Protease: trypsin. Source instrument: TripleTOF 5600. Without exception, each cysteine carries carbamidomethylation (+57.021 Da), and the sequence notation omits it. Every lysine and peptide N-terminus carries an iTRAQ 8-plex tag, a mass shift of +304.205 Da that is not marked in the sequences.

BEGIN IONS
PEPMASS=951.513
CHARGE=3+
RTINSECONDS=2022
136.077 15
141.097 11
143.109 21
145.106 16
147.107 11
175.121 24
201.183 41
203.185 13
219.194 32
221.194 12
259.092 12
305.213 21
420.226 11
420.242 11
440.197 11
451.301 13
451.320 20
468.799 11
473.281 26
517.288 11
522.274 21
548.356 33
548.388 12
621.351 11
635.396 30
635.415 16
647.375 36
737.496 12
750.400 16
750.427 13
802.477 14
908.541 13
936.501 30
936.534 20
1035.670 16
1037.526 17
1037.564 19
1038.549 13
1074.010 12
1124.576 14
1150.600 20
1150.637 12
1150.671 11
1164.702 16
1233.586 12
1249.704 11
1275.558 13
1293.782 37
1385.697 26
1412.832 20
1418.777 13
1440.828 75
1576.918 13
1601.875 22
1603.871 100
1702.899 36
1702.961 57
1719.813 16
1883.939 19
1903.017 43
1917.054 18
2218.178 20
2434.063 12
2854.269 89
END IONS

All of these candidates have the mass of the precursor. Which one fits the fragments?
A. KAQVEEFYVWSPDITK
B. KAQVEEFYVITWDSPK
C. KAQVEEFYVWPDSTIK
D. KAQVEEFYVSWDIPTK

Select B (KAQVEEFYVITWDSPK). Number of matched b and y ions: 11 for A, 17 for B, 11 for C and 11 for D.

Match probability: 90%
Peaks accounted for: y1 +K = 451.320 | y3 +SP = 635.396 | y4 +D = 750.427 | y5 +W = 936.501 | y6 +T = 1037.564 | y7 +I = 1150.637 | y8 +V = 1249.704 | b3++ +KAQ = 468.799 | b4 +V = 1035.670 | b5 +E = 1164.702 | b6 +E = 1293.782 | b6++ = 647.375 | b7 +F = 1440.828 | b8 +Y = 1603.871 | b9 +V = 1702.961 | b10++ +I = 908.541 | b13 +TWD = 2218.178 | a7 = 1412.832 | imm Y = 136.077 | whole tag = 305.213